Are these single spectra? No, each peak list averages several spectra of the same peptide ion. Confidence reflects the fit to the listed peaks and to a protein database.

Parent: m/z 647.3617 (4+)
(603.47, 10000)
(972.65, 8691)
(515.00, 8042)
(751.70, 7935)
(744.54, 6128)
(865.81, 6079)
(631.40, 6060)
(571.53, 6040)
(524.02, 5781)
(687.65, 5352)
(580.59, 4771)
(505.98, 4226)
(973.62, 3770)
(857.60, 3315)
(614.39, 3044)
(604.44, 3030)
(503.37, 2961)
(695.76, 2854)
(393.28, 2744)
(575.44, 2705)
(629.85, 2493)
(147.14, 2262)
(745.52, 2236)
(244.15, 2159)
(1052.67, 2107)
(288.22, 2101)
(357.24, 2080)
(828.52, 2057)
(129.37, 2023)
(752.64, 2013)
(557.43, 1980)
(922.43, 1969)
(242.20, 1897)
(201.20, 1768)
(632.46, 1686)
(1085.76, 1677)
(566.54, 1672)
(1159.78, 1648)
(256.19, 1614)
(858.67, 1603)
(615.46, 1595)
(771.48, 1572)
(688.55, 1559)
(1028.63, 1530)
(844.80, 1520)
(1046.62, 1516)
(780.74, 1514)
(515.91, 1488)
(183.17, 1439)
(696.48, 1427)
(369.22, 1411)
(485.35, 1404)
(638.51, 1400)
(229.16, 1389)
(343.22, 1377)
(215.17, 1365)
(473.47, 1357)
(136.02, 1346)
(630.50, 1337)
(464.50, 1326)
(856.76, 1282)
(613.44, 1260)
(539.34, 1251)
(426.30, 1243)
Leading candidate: VRHPLPSGTTIVDQIDLLQEQVK
Confidence: 0.99
Modified residues: none | Calculated mass: 2585.4177 Da | Intensity explained: 62% | Stretches of unproven order: V1-R2, P4-L5, P6-T9, E20-V22
Interpreted peaks: 603.47 (b5+), 972.65 (y8+), 751.70 (b14++), 744.54 (y6+), 865.81 (b16++), 631.40 (y5+), 524.02 (b10++), 687.65 (b13++), 580.59 (b11++), 973.62 (y8+ isotope), 857.60 (y7+), 604.44 (b5+ isotope), 503.37 (y4+), 695.76 (b19+++), 393.28 (b3+), 575.44 (a5+), 629.85 (b12++), 147.14 (y1+), 745.52 (y6+ isotope), 922.43 (b17++), 632.46 (y5+ isotope), 1085.76 (y9+), 1159.78 (b11+), 256.19 (b2+), 858.67 (y7+ isotope), 1028.63 (b10-H2O+), 1046.62 (b10+), 485.35 (y4-H2O+), 473.47 (b9++), 856.76 (b16-H2O++), 613.44 (y5-H2O+), 539.34 (b15+++)

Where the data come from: Origin (species): Zea mays. The experiment used HCD for fragmentation. Expect fragment mass errors of up to 0.5 m/z.